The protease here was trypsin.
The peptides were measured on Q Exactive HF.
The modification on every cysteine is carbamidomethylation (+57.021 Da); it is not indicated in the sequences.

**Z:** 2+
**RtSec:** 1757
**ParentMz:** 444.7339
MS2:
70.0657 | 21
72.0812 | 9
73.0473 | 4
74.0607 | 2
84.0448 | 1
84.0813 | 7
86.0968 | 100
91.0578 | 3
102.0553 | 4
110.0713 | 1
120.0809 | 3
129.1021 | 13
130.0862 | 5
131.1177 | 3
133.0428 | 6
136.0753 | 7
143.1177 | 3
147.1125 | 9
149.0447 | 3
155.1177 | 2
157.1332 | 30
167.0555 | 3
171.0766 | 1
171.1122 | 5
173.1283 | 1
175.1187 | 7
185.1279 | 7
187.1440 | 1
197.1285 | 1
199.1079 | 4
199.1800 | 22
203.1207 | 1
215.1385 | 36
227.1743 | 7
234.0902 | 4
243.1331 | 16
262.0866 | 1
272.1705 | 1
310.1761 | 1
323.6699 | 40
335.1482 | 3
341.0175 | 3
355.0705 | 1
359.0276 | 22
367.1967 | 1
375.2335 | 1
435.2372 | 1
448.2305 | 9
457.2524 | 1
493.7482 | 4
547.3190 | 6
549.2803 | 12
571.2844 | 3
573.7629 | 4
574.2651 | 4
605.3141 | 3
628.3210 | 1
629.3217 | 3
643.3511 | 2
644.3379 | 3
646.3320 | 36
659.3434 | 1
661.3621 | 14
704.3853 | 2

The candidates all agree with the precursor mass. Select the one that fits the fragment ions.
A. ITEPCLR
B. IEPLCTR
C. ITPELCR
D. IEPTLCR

Selected: D, IEPTLCR.

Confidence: 98%
Assignments:
86.10,imm(L/I)
323.67,y5^2
215.14,a2
646.33,y5
70.07,imm(P)
243.13,b2
549.28,y4
448.23,y3
175.12,y1
133.04,imm(C(cam))
171.11,internal PT-28
199.11,internal PT
102.06,imm(E)
335.15,y2
74.06,imm(T)
84.04,imm(E-18)
628.32,y5-18